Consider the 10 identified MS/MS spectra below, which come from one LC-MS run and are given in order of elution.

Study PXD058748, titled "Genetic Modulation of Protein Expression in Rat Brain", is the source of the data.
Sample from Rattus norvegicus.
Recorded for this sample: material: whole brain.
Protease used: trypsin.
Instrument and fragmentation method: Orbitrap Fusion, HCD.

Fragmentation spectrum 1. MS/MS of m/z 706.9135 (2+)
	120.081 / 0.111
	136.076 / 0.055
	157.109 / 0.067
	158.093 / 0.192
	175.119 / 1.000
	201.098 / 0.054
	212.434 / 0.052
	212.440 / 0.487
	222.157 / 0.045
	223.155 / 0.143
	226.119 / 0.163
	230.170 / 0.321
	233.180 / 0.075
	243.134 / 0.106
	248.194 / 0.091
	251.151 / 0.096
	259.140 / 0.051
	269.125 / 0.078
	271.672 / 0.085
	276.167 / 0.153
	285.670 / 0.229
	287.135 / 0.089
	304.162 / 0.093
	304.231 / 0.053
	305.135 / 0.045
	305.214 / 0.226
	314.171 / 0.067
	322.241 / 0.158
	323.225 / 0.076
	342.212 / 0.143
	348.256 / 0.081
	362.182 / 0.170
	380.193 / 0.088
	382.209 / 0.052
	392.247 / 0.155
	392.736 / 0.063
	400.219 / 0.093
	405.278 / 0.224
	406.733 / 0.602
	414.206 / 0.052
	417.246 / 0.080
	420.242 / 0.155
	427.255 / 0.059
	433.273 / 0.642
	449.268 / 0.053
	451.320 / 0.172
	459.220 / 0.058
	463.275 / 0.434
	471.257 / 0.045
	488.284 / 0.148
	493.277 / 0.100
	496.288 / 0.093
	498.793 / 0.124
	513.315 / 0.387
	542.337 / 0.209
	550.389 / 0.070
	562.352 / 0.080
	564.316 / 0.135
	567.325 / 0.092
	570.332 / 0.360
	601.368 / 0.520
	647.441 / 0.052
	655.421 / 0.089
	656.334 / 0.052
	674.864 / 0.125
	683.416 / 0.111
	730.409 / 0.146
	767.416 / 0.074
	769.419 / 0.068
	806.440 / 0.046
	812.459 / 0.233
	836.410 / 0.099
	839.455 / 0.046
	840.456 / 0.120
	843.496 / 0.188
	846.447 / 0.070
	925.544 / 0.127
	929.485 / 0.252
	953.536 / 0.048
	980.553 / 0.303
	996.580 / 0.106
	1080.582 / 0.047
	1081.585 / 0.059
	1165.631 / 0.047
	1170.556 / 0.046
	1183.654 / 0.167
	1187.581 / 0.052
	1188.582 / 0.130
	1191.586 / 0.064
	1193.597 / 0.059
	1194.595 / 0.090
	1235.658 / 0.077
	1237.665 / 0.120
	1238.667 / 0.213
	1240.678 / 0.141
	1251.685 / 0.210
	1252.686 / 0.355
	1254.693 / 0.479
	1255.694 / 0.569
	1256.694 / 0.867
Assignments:
y1: 175.12
b1: 433.27
b4++: 406.73
y5: 601.37
b5++: 463.28
b2: 570.33
y8: 980.55
b4: 812.46
intact tag: 305.21
a1: 405.28
a2: 542.34
y1-NH3: 158.09
y7: 843.50
int HIE-H2O: 362.18
y4: 488.28
y6: 730.41
b5: 925.54
b6++: 498.79
b3: 683.42
b6: 996.58
int HIEL: 493.28
y2: 304.16
y3-NH3: 400.22
a3: 655.42
y2-NH3: 287.14
int HIE: 380.19
y3: 417.25
int ELA: 314.17
y1-H2O: 157.11
int IELA: 427.26
y4-NH3: 471.26
Call: (tmtpro)-QHIELALER
Match probability: 99%
Other candidates: none in contention
Chemical formula: C56[13C]7H106N16[15N]2O18 | Mass error: +1.2 ppm | Share of listed intensity explained: 42% | Source protein: MICOS complex subunit Mic60 (Immt, Q3KR86) | Neutral mass: 1411.812 Da | Order taken from the database: none

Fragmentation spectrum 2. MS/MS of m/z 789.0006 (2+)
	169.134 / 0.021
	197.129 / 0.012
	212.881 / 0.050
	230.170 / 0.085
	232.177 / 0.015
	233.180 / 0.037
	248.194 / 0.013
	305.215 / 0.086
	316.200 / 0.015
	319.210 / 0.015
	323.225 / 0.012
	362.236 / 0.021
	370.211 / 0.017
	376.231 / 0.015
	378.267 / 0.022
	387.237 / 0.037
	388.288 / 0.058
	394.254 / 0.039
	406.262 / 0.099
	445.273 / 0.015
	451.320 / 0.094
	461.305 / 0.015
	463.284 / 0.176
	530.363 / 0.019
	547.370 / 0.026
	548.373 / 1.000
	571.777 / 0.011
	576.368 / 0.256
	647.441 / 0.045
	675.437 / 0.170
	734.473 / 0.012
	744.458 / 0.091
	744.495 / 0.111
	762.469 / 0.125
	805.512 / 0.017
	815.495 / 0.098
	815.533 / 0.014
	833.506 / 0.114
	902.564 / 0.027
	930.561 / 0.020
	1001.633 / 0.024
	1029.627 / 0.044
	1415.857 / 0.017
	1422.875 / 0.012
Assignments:
y2: 548.37
b3: 576.37
b2: 463.28
b4: 675.44
b5: 762.47
b6: 833.51
y4: 744.50
b1: 406.26
b6-H2O: 815.50
y1: 451.32
b5-H2O: 744.46
intact tag: 305.22
y3: 647.44
b8: 1029.63
y6: 902.56
y7: 1001.63
a1: 378.27
int PV-CO: 169.13
b7: 930.56
y2-H2O: 530.36
a6: 805.51
b2-H2O: 445.27
y5: 815.53
int PV: 197.13
a5: 734.47
Call: (tmtpro)-TGIVSAPVPK(tmtpro)
Match probability: 99%
Other candidates: none in contention
Chemical formula: C60[13C]14H127N13[15N]4O19 | Mass error: +1.3 ppm | Share of listed intensity explained: 84% | Neutral mass: 1575.987 Da | Order taken from the database: none

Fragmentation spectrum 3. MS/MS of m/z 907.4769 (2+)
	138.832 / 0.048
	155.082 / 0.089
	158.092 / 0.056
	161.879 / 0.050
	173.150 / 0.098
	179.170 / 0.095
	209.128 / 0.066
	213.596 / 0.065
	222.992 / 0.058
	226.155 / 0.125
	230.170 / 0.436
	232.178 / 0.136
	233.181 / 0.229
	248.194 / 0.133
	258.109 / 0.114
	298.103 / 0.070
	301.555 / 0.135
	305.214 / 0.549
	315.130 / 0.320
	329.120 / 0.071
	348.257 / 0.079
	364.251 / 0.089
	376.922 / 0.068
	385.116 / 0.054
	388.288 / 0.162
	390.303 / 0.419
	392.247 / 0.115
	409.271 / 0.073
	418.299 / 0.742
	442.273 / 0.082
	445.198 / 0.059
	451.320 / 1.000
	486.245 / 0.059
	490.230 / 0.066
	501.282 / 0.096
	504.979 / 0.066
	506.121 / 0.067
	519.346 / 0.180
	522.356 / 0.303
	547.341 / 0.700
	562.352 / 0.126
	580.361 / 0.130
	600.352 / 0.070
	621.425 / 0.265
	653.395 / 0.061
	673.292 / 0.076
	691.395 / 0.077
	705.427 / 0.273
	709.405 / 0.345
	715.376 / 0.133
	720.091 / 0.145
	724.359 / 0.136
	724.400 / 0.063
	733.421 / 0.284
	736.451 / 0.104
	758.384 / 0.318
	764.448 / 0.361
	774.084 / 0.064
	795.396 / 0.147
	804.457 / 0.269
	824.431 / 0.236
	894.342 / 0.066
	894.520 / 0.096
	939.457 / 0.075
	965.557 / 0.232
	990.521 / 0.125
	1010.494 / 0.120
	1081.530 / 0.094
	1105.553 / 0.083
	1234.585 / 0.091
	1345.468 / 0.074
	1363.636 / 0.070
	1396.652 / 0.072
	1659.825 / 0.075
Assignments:
y1: 451.32
b1: 418.30
b2: 547.34
intact tag: 305.21
a1: 390.30
y3: 709.41
b3: 733.42
a3: 705.43
b4: 804.46
y4: 824.43
a2: 519.35
y2: 580.36
y2-H2O: 562.35
b6: 990.52
y6: 1010.49
int AAD: 258.11
y7: 1081.53
b8: 1234.59
b7: 1105.55
y3-H2O: 691.40
y5: 939.46
y9: 1396.65
b9: 1363.64
Call: (tmtpro)-LEWAADDEEK(tmtpro)
Match probability: 99%
Other candidates: none in contention
Chemical formula: C68[13C]14H126N14[15N]4O27 | Mass error: +0.1 ppm | Share of listed intensity explained: 50% | Source protein: Pleckstrin and Sec7 domain containing 3 (Psd3, A0A8I5Y8H6) | Neutral mass: 1812.939 Da | Order taken from the database: none

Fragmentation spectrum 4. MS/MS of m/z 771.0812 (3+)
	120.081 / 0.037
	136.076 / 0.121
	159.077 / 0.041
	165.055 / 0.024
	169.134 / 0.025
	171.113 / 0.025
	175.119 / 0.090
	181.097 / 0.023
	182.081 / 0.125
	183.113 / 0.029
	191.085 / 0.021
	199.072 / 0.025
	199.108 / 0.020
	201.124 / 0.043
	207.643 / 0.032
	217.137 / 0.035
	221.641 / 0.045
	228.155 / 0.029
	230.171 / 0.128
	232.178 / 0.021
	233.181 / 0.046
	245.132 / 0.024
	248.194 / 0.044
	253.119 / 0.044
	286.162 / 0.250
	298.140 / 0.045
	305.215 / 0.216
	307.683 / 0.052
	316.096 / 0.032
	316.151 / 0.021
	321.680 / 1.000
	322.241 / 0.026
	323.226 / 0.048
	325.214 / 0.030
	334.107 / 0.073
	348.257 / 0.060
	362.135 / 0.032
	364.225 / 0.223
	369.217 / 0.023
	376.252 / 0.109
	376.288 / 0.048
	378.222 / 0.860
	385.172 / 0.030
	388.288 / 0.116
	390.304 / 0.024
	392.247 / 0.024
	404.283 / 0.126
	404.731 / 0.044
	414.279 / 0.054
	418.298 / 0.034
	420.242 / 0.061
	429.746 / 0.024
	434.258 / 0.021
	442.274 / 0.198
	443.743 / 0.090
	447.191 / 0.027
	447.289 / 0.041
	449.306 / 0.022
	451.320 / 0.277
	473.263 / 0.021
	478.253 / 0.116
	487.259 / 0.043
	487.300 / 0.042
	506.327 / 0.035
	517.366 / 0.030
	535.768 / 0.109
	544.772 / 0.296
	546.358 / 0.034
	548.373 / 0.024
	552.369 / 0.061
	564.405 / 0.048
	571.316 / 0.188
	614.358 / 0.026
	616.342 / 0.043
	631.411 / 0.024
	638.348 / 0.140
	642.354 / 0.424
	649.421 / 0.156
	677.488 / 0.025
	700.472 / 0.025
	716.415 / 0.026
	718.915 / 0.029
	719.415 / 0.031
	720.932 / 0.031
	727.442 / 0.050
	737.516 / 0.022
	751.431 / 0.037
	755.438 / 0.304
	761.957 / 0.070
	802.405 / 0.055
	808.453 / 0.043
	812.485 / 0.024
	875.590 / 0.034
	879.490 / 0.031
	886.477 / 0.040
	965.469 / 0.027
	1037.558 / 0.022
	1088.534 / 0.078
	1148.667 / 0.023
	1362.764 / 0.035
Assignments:
y1: 451.32
intact tag: 305.22
y3: 649.42
b3: 638.35
immonium Y: 136.08
b1: 376.25
y2: 552.37
a1: 348.26
b5: 808.45
immonium F: 120.08
b4: 751.43
b6: 879.49
y3++: 325.21
y3-H2O: 631.41
y4: 812.49
b8: 1037.56
Call: (tmtpro)-AFDLGATGVM(ox)TDYPTK(tmtpro)
Match probability: 90%
Other candidates: none in contention
Chemical formula: C91[13C]14H165N19[15N]4O32S | Mass error: +6.7 ppm | Share of listed intensity explained: 17% | Source protein: Lysophospholipase D GDPD1 (Gdpd1, Q0VGK4) | Neutral mass: 2310.222 Da | Order taken from the database: F2-D3, T7-G8, V9-D12

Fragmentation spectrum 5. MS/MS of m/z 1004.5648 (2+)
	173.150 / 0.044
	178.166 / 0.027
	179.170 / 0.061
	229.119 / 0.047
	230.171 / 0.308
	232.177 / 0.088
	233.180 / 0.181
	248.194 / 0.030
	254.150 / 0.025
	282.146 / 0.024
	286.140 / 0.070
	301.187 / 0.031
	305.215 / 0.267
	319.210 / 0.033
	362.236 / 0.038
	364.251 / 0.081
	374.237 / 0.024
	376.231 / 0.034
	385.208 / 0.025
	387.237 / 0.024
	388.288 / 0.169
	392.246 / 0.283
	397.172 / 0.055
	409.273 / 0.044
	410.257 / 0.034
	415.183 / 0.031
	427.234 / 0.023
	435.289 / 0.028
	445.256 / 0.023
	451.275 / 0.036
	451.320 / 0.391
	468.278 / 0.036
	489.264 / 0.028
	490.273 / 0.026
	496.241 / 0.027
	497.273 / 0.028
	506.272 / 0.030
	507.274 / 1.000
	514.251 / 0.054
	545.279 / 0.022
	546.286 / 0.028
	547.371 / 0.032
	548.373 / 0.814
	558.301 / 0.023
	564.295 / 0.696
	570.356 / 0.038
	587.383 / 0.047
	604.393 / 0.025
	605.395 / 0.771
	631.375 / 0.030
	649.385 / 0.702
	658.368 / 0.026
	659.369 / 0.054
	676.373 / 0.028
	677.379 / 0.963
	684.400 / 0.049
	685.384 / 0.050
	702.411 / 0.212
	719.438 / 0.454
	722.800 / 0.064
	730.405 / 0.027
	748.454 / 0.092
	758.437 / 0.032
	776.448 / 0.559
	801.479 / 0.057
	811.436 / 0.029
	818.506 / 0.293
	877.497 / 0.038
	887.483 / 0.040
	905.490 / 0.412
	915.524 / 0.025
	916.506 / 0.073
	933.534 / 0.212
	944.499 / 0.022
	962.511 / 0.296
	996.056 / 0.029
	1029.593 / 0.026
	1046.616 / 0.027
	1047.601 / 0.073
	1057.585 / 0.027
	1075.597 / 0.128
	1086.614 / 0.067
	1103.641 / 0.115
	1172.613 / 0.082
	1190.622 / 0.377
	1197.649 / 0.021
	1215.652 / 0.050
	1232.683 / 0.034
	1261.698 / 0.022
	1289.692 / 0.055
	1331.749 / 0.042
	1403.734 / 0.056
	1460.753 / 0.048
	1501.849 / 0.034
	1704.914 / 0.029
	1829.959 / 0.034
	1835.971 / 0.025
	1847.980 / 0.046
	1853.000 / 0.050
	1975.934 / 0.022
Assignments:
b2: 507.27
b4: 677.38
y2: 548.37
y3: 605.40
a4: 649.39
b3: 564.30
b5: 776.45
y4: 719.44
b6: 905.49
y1: 451.32
b9: 1190.62
b7: 962.51
y5: 818.51
b1: 392.25
intact tag: 305.22
y6: 933.53
y4-NH3: 702.41
b8: 1075.60
y8: 1103.64
a5: 748.45
b9-H2O: 1172.61
a1: 364.25
a8: 1047.60
y6-NH3: 916.51
int DGI: 286.14
y8-NH3: 1086.61
y5-NH3: 801.48
b11: 1403.73
b10: 1289.69
b4-H2O: 659.37
y9-NH3: 1215.65
b12: 1460.75
int VE: 229.12
y3-H2O: 587.38
y10: 1331.75
b6-H2O: 887.48
a6: 877.50
y12: 1501.85
y9: 1232.68
b5-H2O: 758.44
int EGID: 415.18
p-NH3++: 996.06
b2-H2O: 489.26
b3-H2O: 546.29
y7: 1046.62
b8-H2O: 1057.59
y7-NH3: 1029.59
y6-H2O: 915.52
int DGIV: 385.21
a10: 1261.70
b7-H2O: 944.50
Call: (tmtpro)-SDGIVEGIDVNGPK(tmtpro)
Match probability: 99%
Other candidates: none in contention
Chemical formula: C75[13C]14H148N18[15N]4O29 | Mass error: +0.8 ppm | Share of listed intensity explained: 82% | Neutral mass: 2007.115 Da | Order taken from the database: none

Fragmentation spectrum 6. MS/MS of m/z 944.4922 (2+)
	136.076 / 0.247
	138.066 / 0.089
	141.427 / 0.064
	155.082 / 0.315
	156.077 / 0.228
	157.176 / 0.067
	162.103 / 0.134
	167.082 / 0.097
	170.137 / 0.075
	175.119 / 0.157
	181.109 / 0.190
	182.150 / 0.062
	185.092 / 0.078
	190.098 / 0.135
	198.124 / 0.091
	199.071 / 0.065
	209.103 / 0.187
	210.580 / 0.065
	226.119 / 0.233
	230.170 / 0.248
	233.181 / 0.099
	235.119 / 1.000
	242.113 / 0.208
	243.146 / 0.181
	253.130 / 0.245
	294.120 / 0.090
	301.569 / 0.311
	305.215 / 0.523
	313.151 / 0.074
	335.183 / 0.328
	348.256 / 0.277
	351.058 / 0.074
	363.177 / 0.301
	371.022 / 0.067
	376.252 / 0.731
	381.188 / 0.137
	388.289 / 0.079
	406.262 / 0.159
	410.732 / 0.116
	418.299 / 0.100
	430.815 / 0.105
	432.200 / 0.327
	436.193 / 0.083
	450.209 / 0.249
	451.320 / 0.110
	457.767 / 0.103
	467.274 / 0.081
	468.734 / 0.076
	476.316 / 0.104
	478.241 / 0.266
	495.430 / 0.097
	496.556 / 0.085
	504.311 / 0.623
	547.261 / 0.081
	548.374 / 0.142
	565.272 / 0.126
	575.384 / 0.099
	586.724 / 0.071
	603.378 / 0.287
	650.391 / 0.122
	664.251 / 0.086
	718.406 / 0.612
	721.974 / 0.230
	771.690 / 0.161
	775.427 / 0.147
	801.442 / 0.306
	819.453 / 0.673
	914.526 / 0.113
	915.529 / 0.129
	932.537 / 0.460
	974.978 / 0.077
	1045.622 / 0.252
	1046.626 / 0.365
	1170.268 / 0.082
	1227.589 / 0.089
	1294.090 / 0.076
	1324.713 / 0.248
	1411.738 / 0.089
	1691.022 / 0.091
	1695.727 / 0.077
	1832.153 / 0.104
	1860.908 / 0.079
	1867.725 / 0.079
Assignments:
y2-H2O: 235.12
b1: 376.25
b5: 819.45
b2: 504.31
b4: 718.41
intact tag: 305.22
b6: 932.54
b5-H2O: 801.44
y4-H2O: 363.18
b3: 603.38
a1: 348.26
y5: 478.24
b7: 1045.62
immonium Y: 136.08
y2: 253.13
int PGA: 226.12
int SPG: 242.11
y4: 381.19
b6-H2O isotope: 915.53
y6: 565.27
b6-H2O: 914.53
a2: 476.32
a3: 575.38
y6-H2O: 547.26
int SPGA: 313.15
Call: (tmtpro)-AQVDTLLYDSPGAHP
Match probability: 99%
Other candidates: none in contention
Chemical formula: C78[13C]7H131N19[15N]2O27 | Mass error: -0.0 ppm | Share of listed intensity explained: 51% | Source protein: Spermatogenesis-associated protein 2 PUB-like domain-containing protein (Spata2L, A6IZX2) | Neutral mass: 1886.970 Da | Order taken from the database: Y8-D9, G12-A13, H14-P15

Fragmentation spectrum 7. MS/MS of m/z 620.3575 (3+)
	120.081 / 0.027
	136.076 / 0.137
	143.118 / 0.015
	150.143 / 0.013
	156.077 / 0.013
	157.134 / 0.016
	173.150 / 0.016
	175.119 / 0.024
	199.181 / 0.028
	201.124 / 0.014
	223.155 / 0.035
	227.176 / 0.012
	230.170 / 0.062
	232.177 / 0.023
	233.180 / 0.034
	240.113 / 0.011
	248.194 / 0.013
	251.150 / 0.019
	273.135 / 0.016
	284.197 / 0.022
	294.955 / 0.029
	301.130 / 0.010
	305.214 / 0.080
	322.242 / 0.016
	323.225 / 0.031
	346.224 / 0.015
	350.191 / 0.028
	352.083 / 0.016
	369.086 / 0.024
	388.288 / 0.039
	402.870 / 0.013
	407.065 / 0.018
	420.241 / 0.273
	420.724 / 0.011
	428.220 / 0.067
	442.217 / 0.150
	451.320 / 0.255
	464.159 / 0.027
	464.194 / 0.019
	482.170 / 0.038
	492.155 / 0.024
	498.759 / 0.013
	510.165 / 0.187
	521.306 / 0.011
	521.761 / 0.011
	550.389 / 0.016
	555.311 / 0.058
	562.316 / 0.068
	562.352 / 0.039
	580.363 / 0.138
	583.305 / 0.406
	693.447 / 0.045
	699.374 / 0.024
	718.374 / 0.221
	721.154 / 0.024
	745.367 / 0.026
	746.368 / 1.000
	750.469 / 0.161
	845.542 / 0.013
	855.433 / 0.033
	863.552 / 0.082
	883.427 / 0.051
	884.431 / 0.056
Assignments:
b3: 746.37
b2: 583.31
b1: 420.24
y1: 451.32
a3: 718.37
y4: 750.47
b4++: 442.22
y2: 580.36
immonium Y: 136.08
y5: 863.55
intact tag: 305.21
b4 isotope: 884.43
b4: 883.43
y3: 693.45
y2-H2O: 562.35
int HI-CO: 223.16
a4: 855.43
int IL-CO: 199.18
int ILG: 284.20
int HI: 251.15
int YYH: 464.19
int YH-CO: 273.14
b5++: 498.76
y5-H2O: 845.54
int IL: 227.18
int YH: 301.13
Call: (tmtpro)-DYYHILGIEK(tmtpro)
Match probability: 99%
Other candidates: none in contention
Chemical formula: C75[13C]14H137N15[15N]4O23 | Mass error: +1.1 ppm | Share of listed intensity explained: 75% | Source protein: DnaJ (Hsp40) homolog, subfamily B, member 4 (Dnajb4, A0A9K3Y755) | Neutral mass: 1858.051 Da | Order taken from the database: none

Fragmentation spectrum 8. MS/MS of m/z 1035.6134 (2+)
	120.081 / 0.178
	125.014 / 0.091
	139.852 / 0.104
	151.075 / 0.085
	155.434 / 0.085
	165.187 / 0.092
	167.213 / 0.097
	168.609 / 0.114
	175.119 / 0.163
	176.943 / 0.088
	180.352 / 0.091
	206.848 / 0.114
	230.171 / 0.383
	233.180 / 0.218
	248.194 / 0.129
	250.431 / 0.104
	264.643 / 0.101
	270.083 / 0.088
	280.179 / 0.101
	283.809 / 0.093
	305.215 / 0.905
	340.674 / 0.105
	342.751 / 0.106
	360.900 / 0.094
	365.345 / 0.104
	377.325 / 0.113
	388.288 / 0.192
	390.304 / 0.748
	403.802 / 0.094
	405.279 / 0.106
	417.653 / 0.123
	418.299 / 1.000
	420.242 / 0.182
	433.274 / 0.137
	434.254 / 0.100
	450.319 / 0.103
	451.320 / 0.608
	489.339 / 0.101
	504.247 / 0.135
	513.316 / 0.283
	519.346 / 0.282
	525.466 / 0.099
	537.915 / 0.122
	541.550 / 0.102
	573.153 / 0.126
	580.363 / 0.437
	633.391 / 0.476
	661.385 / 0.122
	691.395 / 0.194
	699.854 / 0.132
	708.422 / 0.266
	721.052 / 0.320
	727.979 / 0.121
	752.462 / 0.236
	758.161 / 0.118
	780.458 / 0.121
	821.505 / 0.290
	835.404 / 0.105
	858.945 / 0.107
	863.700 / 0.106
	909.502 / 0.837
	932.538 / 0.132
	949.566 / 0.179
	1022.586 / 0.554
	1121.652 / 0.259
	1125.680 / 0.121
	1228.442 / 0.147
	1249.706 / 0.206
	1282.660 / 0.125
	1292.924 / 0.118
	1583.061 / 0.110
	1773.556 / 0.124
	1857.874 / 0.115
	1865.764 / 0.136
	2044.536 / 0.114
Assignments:
b1: 418.30
intact tag: 305.22
b5: 909.50
a1: 390.30
y1: 451.32
b6: 1022.59
b3: 633.39
y2: 580.36
y4: 821.51
b2: 519.35
y3: 708.42
b7: 1121.65
a4: 752.46
b8: 1249.71
y3-NH3: 691.40
y5: 949.57
immonium F: 120.08
int NFEL: 504.25
y5-NH3: 932.54
b4: 780.46
Call: (tmtpro)-ITNFELVQLQEK(tmtpro)
Match probability: 99%
Other candidates: none in contention
Chemical formula: C82[13C]14H158N18[15N]4O27 | Mass error: +5.1 ppm | Share of listed intensity explained: 54% | Source protein: Putative alpha7-nAChR chaperone (Ric3, A0A9K3Y6V4) | Neutral mass: 2069.212 Da | Order taken from the database: none

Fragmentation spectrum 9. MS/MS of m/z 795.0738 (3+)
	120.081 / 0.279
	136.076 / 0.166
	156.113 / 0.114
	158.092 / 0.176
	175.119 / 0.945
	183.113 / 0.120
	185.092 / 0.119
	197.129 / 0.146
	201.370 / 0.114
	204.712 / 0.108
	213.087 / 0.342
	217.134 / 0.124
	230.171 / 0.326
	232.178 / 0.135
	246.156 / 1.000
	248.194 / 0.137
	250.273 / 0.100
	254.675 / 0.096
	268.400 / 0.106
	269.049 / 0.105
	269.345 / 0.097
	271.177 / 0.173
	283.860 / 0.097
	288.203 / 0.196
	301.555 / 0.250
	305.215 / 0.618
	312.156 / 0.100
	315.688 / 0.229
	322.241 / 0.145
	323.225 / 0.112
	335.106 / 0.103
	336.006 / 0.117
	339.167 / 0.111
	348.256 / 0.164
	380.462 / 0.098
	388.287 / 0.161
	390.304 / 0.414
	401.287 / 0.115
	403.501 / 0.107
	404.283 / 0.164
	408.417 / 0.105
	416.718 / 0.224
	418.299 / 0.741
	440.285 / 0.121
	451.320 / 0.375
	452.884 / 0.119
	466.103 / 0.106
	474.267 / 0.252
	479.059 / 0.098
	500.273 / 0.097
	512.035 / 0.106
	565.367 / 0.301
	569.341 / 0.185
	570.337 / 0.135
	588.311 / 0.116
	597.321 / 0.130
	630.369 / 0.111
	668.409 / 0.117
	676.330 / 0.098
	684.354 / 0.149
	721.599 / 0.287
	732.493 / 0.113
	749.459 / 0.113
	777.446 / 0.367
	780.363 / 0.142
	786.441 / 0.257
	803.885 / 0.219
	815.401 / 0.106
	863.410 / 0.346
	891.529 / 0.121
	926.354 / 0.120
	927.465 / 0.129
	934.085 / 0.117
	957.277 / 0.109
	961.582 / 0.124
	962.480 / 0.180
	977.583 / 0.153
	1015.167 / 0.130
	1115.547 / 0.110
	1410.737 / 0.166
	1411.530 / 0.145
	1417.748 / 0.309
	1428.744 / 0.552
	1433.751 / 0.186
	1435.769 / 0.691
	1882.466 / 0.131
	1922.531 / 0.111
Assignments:
y2: 246.16
y1: 175.12
b1: 418.30
intact tag: 305.22
a1: 390.30
b4: 777.45
b2: 565.37
immonium F: 120.08
y4: 474.27
y5++: 315.69
y7++: 416.72
y14++: 803.89
y1-NH3: 158.09
y5: 630.37
y7-NH3: 815.40
Call: (tmtpro)-LFPDLPFGNMDSDRVEAR
Match probability: 90%
Other candidates: none in contention
Chemical formula: C99[13C]7H164N26[15N]2O32S | Mass error: +1.4 ppm | Share of listed intensity explained: 34% | Source protein: Sorting nexin 19 (Snx19, D3ZXB9) | Neutral mass: 2382.200 Da | Order taken from the database: P3-D4, L5-D11, S12-D13, V15-E16

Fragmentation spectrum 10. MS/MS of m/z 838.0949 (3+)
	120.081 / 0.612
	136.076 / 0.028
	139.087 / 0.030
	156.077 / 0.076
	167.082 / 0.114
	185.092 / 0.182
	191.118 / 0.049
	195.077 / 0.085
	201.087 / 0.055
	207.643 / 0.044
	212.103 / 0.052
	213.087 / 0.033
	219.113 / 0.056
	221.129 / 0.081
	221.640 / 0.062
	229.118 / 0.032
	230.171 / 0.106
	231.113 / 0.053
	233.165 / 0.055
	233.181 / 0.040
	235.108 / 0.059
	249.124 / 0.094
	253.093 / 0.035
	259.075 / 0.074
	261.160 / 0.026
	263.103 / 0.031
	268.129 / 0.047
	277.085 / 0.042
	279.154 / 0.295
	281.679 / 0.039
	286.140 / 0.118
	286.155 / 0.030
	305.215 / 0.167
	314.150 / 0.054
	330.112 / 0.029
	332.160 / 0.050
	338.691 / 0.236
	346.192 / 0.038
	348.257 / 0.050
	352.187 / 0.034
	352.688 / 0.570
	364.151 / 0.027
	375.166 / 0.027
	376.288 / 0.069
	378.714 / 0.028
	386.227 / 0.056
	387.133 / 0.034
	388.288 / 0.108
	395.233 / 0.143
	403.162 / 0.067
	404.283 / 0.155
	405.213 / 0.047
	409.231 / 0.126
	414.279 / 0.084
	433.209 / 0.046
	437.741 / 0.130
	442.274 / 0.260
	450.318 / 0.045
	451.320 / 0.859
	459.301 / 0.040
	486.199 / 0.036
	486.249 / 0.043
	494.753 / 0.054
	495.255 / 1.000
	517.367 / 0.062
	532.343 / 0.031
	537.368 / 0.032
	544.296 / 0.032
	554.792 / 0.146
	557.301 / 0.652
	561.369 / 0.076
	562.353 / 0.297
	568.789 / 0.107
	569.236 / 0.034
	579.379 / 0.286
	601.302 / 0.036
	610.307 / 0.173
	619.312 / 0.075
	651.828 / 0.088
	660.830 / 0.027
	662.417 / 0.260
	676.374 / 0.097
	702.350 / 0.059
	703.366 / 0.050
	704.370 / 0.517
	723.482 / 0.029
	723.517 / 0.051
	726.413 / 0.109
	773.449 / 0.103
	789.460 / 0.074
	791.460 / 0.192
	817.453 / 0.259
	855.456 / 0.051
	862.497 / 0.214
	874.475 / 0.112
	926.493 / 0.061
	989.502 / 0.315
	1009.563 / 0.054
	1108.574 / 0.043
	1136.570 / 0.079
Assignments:
b6++: 495.26
y1: 451.32
b2: 557.30
immonium F: 120.08
b3++: 352.69
b3: 704.37
b6: 989.50
y2-NH3: 562.35
b2++: 279.15
y2: 579.38
y3-CH4SO: 662.42
b1: 442.27
b4: 817.45
y5-CH4SO: 862.50
y4-CH4SO: 791.46
b8-H2O++: 610.31
intact tag: 305.22
b5++: 437.74
b4++: 409.23
int IGD: 286.14
b5: 874.48
y3: 726.41
b7++: 568.79
a3: 676.37
int FT: 249.12
a1: 414.28
int FT-CO: 221.13
b7: 1136.57
y2-H2O: 561.37
b8++: 619.31
int EM(ox)-H2O: 259.08
a4: 789.46
b1++: 221.64
y5: 926.49
int DF-CO: 235.11
int FA: 219.11
int FI-CO: 233.17
int AE: 201.09
y6-CH4SO: 1009.56
int FT-H2O: 231.11
y4: 855.46
int FA-CO: 191.12
int DFIG: 433.21
a7: 1108.57
b6-H2O++: 486.25
int EM(ox): 277.09
y2-NH3++: 281.68
int DF: 263.10
int DFT: 364.15
b9-H2O++: 660.83
int FI: 261.16
Call: (tmtpro)-HDFIGDFTTTFAEM(ox)QK(tmtpro)
Match probability: 99%
Other candidates: none in contention
Chemical formula: C101[13C]14H172N22[15N]4O34S | Mass error: +1.1 ppm | Share of listed intensity explained: 75% | Source protein: Copine-7 (Cpne7, H1UBN0) | Neutral mass: 2511.263 Da | Order taken from the database: T9-F11